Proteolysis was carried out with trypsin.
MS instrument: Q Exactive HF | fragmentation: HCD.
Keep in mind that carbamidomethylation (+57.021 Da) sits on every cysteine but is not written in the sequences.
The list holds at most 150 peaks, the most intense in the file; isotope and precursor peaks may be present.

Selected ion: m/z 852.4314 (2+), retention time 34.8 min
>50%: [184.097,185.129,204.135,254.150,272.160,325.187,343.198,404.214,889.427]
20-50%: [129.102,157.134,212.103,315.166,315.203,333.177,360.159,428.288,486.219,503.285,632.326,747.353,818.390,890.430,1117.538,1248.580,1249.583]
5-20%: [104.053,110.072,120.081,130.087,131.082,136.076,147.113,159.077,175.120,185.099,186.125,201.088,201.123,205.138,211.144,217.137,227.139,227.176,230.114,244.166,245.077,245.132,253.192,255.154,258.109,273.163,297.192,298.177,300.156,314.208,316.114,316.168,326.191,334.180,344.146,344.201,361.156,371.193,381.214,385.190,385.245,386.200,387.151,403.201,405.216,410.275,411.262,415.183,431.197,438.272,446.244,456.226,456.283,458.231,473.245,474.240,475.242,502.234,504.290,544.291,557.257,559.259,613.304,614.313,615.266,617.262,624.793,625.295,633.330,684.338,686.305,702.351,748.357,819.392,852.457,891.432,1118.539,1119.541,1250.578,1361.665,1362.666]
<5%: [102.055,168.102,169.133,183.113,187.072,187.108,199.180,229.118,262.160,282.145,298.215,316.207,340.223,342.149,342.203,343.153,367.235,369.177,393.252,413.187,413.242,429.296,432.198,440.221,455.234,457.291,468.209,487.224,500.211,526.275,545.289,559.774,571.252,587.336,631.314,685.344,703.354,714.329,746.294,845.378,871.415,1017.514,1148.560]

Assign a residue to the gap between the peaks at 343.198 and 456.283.
The gap equals 113.085 and corresponds to leucine or isoleucine (L/I), which has a residue mass of 113.084.

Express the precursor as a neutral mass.
Mass (neutral) 1702.848 Da, computed as (m/z − 1.00728) × 2.

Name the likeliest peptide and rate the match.
IASAIMK(+100.02)AADEVAEGK
Assignment confidence: 0.99
Other possibilities: nothing close

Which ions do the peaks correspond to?
147.113  y1+
204.135  y2+
333.177  y3+
404.214  y4+
503.285  y5+
632.326  y6+
747.353  y7+
818.390  y8+
889.427  y9+
1117.538  y10+
1248.580  y11+
624.793  y11++
1361.665  y12+
185.129  b2+
272.160  b3+
343.198  b4+
456.283  b5+
129.102  y1-H2O+
130.087  y1-NH3+
186.125  y2-H2O+
187.108  y2-NH3+
315.166  y3-H2O+
386.200  y4-H2O+
614.313  y6-H2O+
871.415  y9-H2O+
254.150  b3-H2O+
325.187  b4-H2O+
438.272  b5-H2O+
157.134  a2+
244.166  a3+
315.203  a4+
428.288  a5+
131.082  int AS-CO
159.077  int AS
187.072  int AD
201.088  int AE
201.123  int EV-CO
212.103  int ASA-H2O
217.137  int IM-CO
229.118  int EV
230.114  int ASA
245.077  int DE
245.132  int IM
258.109  int AAD
300.156  int K(+100.02)A
316.114  int ADE
316.168  int AIM
344.146  int DEV
360.159  int MK(+100.02)
371.193  int K(+100.02)AA
387.151  int AADE
403.201  int SAIM
415.183  int ADEV
431.197  int MK(+100.02)A
473.245  int IMK(+100.02)
486.219  int K(+100.02)AAD
502.234  int MK(+100.02)AA
102.055  imm(E)
104.053  imm(M)
205.138  y2+ isotope
255.154  b3-H2O+ isotope
273.163  b3+ isotope
316.207  a4+ isotope
326.191  b4-H2O+ isotope
334.180  y3+ isotope
344.201  b4+ isotope
405.216  y4+ isotope
432.198  int MK(+100.02)A isotope
457.291  b5+ isotope
487.224  int K(+100.02)AAD isotope
504.290  y5+ isotope
625.295  y11++ isotope
633.330  y6+ isotope
748.357  y7+ isotope
819.392  y8+ isotope
890.430  y9+ isotope
891.432  y9+ 2nd isotope
1118.539  y10+ isotope
1119.541  y10+ 2nd isotope
1249.583  y11+ isotope
1250.578  y11+ 2nd isotope
1362.666  y12+ isotope

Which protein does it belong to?
Fumarate hydratase, mitochondrial (Fh, P97807), residues 113 to 128.

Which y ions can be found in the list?
y1, y2, y3, y4, y5, y6, y7, y8, y9, y10, y11 and y12.